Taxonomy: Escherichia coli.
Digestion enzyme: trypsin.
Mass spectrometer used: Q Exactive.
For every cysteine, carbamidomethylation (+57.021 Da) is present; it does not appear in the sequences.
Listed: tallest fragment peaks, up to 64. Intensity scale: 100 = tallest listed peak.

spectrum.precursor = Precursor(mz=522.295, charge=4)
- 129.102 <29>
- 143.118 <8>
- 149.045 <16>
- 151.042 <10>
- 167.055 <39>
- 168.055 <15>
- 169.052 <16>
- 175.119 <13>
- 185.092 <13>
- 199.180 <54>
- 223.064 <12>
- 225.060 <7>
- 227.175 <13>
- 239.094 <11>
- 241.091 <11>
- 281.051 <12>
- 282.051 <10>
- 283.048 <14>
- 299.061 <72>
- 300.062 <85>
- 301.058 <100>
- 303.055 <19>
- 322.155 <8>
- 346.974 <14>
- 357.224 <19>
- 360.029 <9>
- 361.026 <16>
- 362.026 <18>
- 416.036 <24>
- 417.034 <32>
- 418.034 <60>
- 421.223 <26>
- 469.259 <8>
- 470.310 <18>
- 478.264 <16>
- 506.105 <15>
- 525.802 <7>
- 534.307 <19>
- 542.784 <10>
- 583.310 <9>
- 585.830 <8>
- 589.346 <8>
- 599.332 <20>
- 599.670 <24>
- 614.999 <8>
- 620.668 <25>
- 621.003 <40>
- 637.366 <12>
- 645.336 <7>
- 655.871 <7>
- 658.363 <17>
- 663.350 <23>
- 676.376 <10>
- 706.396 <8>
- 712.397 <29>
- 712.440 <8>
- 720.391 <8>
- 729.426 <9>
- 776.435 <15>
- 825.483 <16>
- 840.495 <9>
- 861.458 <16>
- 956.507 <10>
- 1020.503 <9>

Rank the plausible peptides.
LLALREELKDELEIVM(ox)R (99%)

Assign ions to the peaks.
m/z 199.180: a2
m/z 621.003: y15(3+) 13C
m/z 421.223: y3
m/z 620.668: y15(3+)
m/z 663.350: y5
m/z 357.224: y3-CH4SO
m/z 534.307: y4
m/z 470.310: y4-CH4SO
m/z 658.363: y16(3+)
m/z 825.483: b7
m/z 776.435: y6
m/z 227.175: b2
m/z 175.119: y1
m/z 956.507: y8-CH4SO
m/z 1020.503: y8
m/z 322.155: y2
m/z 712.440: y6-CH4SO
m/z 655.871: b11(2+)
m/z 645.336: y5-H2O

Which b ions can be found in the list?
b2, b7 and b11.